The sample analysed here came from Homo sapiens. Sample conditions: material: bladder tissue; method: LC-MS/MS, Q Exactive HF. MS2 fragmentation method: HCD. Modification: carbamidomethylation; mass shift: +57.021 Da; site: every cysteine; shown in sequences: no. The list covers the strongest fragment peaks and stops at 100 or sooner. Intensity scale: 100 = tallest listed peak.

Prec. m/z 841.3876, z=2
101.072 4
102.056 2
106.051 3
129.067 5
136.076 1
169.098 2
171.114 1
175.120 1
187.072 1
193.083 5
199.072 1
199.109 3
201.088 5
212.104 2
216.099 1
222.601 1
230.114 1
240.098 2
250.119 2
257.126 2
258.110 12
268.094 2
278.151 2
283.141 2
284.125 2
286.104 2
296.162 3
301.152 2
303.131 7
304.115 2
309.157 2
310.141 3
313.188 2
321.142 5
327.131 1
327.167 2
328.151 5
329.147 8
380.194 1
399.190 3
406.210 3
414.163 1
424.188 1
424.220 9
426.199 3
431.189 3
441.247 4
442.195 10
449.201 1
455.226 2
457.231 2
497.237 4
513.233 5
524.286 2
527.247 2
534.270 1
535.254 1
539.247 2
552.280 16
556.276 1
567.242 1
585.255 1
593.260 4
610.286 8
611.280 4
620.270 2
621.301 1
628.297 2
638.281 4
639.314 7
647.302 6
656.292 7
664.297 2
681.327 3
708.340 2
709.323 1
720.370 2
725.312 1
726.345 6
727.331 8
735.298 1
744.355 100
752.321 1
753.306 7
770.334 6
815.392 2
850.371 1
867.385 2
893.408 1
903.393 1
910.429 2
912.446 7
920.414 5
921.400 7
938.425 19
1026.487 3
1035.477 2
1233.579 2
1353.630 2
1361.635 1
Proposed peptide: AGEAPTENPAPPTQQSS, 0.99
Elemental formula: C69H108N20O29 | Error: +0.9 ppm | Explained intensity: 83% | Neutral mass: 1680.761 Da | Stretches of unproven order: A1-G2, P12-T13
Interpreted peaks: y(7)+ at 744.355 | b(10)+ at 938.425 | internal PPTQQ at 552.280 | b(3)+ at 258.110 | internal PTEN at 442.195 | internal PPTQ at 424.220 | internal PTENPA at 610.286 | y(7)-NH3+ at 727.331 | b(4)+ at 329.147 | b(8)-NH3+ at 753.306 | internal PPTQQS at 639.314 | b(7)+ at 656.292 | y(3)-H2O+ at 303.131 | y(9)+ at 912.446 | b(10)-NH3+ at 921.400 | y(7)-H2O+ at 726.345 | b(8)+ at 770.334 | y(6)+ at 647.302 | y(3)+ at 321.142 | internal EA at 201.088 | b(2)+ at 129.067 | b(10)-H2O+ at 920.414 | internal PTE at 328.151 | y(2)+ at 193.083 | a(2)+ at 101.072 | b(7)-H2O+ at 638.281 | y(10)+ at 1026.487 | y(1)+ at 106.051 | internal PT at 199.109 | internal PTE-H2O at 310.141 | b(5)+ at 426.199 | internal PPT at 296.162 | y(4)-H2O+ at 431.189 | internal EAPT at 399.190 | a(10)+ at 910.429 | internal QQ at 257.126 | internal PTENP at 539.247 | b(3)-H2O+ at 240.098 | internal PPT-H2O at 278.151 | b(9)+ at 867.385 | internal PTQQ at 455.226 | internal NPA at 283.141 | internal PTQ at 327.167 | y(3)-NH3+ at 304.115 | immonium E at 102.056 | y(13)+ at 1353.630 | a(4)+ at 301.152 | y(8)+ at 815.392 | internal NP at 212.104 | a(7)+ at 628.297 | b(11)+ at 1035.477 | b(13)+ at 1233.579 | internal AP at 169.098 | internal PTQ-H2O at 309.157 | b(6)+ at 527.247 | internal NPAP at 380.194 | internal GE at 187.072 | b(14)+ at 1361.635 | internal PT-CO at 171.114 | a(3)+ at 230.114 | internal QS at 216.099 | b(8)-H2O+ at 752.321 | y(4)+ at 449.201